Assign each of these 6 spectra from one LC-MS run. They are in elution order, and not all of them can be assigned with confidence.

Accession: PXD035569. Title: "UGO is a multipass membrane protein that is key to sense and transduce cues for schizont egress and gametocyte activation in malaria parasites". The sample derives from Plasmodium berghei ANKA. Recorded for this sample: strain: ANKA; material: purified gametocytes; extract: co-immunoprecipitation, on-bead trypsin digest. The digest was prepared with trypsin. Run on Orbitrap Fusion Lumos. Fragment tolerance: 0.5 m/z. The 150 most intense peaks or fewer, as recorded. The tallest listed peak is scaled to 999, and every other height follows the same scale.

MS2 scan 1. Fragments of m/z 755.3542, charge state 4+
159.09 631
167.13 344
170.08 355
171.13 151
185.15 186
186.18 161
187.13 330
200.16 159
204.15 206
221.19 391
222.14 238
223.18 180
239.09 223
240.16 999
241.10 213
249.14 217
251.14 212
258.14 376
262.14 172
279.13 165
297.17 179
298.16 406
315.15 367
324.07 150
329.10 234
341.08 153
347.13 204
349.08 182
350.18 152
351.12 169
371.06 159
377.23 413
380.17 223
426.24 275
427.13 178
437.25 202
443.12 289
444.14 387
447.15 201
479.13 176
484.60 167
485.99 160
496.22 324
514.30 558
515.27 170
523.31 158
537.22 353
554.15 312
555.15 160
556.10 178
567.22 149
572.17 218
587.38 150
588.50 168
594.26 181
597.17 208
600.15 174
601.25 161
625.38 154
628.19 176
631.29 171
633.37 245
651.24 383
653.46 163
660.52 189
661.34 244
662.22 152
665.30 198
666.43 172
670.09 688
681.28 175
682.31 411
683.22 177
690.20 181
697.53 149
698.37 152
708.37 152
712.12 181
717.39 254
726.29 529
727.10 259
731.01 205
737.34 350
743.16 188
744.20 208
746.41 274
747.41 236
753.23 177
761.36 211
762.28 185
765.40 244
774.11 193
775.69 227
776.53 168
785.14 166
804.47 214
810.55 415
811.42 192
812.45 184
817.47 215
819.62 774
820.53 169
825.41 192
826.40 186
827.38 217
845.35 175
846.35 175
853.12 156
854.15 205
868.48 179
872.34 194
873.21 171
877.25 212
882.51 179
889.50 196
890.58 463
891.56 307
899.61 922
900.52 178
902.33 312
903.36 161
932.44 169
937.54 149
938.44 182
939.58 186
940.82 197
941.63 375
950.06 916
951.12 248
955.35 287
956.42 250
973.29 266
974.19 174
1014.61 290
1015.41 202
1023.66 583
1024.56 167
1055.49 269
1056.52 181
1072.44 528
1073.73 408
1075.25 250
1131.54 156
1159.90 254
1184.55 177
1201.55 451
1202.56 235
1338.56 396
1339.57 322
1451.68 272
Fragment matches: 377.23: y3 +TEK, 514.30: y4 +H, 651.24: y5 +H, 765.40: y6 +N, 902.33: y7 +H, 1072.44: y9 +GL, 1201.55: y10 +E, 1338.56: y11 +H, 1451.68: y12 +L, 726.29: y12++, 819.62: y14++ +SV, 899.61: y15++ +C(+57.02), 950.06: y16++ +T, 1023.66: y17++ +F, 1073.73: y18++ +T, 1131.54: y19++ +N(+0.98), 1159.90: y20++ +G, 258.14: b2 +EK, 444.14: b3 +W, 572.17: b4 +Q, 872.34: b7 +QGN(+0.98), 1055.49: y9-NH3, 955.35: b8-H2O, 1184.55: b20++ or y10-NH3, 159.09: imm W, 515.27: y4 isotope, 903.36: y7 isotope, 1056.52: y9-NH3 isotope, 1202.56: y10 isotope, 1339.57: y11 isotope
Putative peptide: EKWQQGN(+0.98)TFTC(+57.02)SVLHEGLHNHHTEK
Conf.: 0.85
Lower-ranked matches: EKWQQ(+0.98)GNTFTC(+57.02)SVLHEGLHNHHTEK (confidence 0.10)
Mods: deamidation on N7 and carbamidomethylation on C11; Observed mass: 3017.388 Da; Order not shown by the fragments: E1-K2, S12-V13, G17-L18, T23-K25

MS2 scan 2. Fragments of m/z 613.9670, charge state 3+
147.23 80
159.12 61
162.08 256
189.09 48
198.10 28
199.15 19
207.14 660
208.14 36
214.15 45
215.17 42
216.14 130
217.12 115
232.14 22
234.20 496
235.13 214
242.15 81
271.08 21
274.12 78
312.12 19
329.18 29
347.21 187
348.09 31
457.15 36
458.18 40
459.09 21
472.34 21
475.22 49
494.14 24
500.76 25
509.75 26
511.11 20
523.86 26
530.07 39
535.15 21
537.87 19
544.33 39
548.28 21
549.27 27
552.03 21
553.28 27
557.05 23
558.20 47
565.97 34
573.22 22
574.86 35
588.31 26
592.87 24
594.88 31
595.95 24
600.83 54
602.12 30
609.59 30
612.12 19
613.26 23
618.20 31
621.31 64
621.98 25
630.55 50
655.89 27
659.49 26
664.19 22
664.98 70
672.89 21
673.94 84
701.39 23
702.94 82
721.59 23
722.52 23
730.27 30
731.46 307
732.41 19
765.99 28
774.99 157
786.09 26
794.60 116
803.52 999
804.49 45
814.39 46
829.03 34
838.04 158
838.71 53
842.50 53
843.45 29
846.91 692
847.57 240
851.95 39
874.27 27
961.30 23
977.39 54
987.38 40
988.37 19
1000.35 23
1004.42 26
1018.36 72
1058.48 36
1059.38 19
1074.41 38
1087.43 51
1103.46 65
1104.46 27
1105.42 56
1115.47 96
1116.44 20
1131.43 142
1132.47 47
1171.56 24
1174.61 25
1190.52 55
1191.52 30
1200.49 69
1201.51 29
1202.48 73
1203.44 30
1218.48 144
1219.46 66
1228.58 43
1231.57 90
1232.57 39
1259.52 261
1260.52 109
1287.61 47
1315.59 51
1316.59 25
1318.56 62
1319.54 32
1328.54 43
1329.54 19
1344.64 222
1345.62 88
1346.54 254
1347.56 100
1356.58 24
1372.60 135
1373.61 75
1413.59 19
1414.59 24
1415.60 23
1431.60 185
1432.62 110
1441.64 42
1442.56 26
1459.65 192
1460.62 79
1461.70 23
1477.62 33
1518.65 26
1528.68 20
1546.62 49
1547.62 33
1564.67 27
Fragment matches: no assignments
Putative peptide: no peptide assigned
Observed mass: 1838.879 Da

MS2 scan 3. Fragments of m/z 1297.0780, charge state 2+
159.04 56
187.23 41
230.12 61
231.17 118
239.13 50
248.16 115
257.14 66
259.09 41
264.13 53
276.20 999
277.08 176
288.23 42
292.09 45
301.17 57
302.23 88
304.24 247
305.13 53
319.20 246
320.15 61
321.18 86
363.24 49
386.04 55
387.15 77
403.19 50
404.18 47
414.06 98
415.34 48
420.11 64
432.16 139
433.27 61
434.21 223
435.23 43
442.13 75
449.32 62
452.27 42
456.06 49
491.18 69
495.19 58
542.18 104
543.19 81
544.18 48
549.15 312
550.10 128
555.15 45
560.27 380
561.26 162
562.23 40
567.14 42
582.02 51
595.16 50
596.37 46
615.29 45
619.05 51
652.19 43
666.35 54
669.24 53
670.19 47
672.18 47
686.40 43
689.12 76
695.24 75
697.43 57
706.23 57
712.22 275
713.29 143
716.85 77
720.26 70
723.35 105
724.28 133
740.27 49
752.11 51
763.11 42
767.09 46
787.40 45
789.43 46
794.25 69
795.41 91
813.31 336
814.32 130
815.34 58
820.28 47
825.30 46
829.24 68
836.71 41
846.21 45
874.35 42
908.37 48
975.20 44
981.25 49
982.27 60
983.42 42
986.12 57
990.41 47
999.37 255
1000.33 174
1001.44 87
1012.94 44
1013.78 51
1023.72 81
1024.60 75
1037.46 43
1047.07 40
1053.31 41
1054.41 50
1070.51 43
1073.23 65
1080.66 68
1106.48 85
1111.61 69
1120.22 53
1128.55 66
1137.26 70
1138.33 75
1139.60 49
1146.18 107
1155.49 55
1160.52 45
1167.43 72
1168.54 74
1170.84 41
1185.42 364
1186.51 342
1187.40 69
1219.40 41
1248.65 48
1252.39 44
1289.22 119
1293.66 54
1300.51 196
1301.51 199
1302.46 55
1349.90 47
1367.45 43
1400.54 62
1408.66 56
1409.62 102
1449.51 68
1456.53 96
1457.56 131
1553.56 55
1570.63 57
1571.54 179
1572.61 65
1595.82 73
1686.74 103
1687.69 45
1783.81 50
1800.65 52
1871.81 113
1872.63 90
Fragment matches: 248.16: y2 +TK, 319.20: y3 +A, 434.21: y4 +D, 549.15: y5 +D, 712.22: y6 +Y, 813.31: y7 +T, 999.37: y8 +W, 1128.55: y9 +E, 1185.42: y10 +G, 1300.51: y11 +D, 1456.53: y13 +GV, 1570.63: y14 +N, 304.24: b2 +(+57.02)-VF, 432.16: b3 +K, 560.27: b4 +Q, 723.35: b5 +Y, 908.37: b7 +AN, 1293.66: b11, 1408.66: b12 +D, 230.12: y2-H2O, 231.17: y2-NH3, 301.17: y3-H2O, 1167.43: y10-H2O, 1553.56: y14-NH3, 414.06: b3-H2O, 542.18: b4-H2O, 706.23: b5-NH3, 276.20: a2, 159.04: imm W, 435.23: y4 isotope, 550.10: y5 isotope, 561.26: b4 isotope, 713.29: y6 isotope, 814.32: y7 isotope, 1000.33: y8 isotope, 1186.51: y10 isotope, 1301.51: y11 isotope
Putative peptide: (+57.02)-VFKQYANDNGVDGEWTYDDATK
Conf.: 0.70
Observed mass: 2592.141 Da

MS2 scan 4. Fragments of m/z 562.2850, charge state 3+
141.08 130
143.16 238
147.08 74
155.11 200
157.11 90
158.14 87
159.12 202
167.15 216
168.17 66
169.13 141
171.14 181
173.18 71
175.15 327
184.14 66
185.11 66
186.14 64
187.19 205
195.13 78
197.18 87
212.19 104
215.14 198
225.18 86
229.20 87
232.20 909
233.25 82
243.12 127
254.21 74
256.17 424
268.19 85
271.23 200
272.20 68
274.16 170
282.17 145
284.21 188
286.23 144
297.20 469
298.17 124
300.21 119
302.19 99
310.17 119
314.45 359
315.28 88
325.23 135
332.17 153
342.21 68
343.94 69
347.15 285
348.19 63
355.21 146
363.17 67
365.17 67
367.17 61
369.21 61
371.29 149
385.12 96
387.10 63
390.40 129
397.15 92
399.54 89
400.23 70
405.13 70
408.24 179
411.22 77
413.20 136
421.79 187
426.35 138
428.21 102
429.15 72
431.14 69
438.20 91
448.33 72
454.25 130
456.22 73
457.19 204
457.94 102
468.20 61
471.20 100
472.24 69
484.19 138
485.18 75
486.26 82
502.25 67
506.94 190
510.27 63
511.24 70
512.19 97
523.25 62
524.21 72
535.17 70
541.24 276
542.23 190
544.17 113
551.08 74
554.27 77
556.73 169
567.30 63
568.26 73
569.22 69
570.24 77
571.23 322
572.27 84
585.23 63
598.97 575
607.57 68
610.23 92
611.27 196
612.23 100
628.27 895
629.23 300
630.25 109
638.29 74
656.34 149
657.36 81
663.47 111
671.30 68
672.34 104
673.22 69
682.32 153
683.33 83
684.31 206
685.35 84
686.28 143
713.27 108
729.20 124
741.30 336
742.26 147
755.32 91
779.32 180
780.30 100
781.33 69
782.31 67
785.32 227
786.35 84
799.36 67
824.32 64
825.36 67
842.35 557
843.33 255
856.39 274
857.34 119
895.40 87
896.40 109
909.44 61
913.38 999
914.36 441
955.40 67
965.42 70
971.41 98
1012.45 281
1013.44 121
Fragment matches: 175.15: y1 +R, 232.20: y2 +G, 413.20: b5, 541.24: b6 +Q, 523.25: b6-H2O, 544.17: y9++ or b11++
Putative peptide: GGAVKQGPN(+0.98)LYGFYGR
Conf.: 0.75
Lower-ranked matches: GGAVKQ(+0.98)GPNLYGFYGR (confidence 0.05)
Observed mass: 1683.833 Da

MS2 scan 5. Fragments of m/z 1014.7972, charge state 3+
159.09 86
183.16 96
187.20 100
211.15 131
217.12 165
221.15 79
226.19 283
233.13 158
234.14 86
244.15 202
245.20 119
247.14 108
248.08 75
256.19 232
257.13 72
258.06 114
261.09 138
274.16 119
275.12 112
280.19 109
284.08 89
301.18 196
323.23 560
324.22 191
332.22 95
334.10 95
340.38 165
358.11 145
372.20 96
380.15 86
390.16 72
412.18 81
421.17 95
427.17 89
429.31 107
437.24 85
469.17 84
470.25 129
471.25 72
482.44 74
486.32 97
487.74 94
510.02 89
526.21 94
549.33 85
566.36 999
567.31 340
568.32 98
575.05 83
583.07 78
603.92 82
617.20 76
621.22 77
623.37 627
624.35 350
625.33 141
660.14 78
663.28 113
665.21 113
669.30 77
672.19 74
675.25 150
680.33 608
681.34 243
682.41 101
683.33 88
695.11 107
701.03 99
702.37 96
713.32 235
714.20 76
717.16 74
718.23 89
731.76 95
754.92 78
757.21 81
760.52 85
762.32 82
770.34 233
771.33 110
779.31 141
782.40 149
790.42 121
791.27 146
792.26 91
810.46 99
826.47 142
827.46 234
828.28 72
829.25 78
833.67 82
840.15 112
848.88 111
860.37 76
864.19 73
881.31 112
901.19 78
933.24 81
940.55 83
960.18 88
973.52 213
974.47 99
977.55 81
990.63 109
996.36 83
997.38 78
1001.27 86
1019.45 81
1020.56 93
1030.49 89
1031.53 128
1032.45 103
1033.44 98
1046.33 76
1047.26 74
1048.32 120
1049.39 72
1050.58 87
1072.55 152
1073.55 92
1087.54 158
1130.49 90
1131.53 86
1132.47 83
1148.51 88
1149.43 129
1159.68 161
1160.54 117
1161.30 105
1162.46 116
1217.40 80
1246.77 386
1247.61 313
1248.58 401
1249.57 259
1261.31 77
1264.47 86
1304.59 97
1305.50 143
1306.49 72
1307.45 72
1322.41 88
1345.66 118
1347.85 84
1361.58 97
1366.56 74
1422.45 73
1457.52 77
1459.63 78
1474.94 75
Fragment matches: no assignments
Putative peptide: no confident match
Observed mass: 3041.370 Da

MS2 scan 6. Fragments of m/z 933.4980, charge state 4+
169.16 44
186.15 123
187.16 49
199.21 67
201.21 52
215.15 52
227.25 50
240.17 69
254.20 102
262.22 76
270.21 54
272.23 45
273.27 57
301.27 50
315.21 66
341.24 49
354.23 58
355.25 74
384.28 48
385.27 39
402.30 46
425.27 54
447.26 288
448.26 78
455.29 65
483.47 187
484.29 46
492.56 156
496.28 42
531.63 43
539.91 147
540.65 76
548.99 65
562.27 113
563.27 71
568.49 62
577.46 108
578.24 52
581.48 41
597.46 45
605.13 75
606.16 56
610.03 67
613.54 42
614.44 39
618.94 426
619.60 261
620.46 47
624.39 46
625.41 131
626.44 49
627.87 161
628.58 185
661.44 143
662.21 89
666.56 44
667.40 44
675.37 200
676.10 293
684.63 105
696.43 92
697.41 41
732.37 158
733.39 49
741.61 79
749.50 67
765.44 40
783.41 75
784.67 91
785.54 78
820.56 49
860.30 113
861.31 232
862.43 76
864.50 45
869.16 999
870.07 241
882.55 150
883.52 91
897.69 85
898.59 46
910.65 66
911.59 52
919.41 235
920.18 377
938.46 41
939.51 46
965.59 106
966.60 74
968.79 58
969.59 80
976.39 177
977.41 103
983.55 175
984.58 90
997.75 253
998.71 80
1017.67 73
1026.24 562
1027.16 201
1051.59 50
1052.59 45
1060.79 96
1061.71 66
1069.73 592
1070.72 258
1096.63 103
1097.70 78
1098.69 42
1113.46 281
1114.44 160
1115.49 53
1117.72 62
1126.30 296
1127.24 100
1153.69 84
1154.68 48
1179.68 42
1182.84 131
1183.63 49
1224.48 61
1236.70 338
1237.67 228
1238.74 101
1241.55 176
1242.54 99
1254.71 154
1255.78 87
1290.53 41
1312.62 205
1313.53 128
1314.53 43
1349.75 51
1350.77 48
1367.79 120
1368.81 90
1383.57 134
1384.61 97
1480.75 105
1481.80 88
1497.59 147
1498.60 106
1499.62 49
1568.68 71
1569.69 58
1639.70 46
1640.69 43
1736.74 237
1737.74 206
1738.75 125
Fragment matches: no assignments
Putative peptide: no confident match
Observed mass: 3729.963 Da